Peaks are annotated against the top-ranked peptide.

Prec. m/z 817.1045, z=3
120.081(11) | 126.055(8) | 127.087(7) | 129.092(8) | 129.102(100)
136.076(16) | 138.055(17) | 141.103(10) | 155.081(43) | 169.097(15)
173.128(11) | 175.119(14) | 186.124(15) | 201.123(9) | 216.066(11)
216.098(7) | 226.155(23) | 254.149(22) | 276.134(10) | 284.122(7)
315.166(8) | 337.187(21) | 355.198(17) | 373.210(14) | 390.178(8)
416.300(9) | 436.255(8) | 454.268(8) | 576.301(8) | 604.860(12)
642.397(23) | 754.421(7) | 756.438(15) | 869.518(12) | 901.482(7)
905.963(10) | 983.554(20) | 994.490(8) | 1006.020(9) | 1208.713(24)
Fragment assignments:
b2-NH3	169.097
y1	175.119
b2	186.124
int(PGV)	254.149
int(EPK-H2O)	337.187
int(EPK)	355.198
y3	416.300
int(PGVTV)	454.268
y10++	604.860
y5	642.397
y6	756.438
y7	869.518
y15++	905.963
y8	983.554
y17++	1006.020
y10	1208.713
Peptide candidates:
1) GKPGVTVTQDEEPKNLNPEKLR 90%
Modified residues: none | Elemental formula: C105H177N31O36 | Monoisotopic mass: 2448.2973 Da | Backbone bonds with an ion: 10 of 21 | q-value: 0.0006 | Precursor neutral mass: 2448.292 Da

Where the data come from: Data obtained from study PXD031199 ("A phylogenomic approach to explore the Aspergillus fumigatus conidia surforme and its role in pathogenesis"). Recorded for this sample: material: conidial surface peptides (trypsin shaving); medium: potato dextrose agar. Peptides were produced with trypsin as the protease. The instrument in this experiment was Q Exactive HF.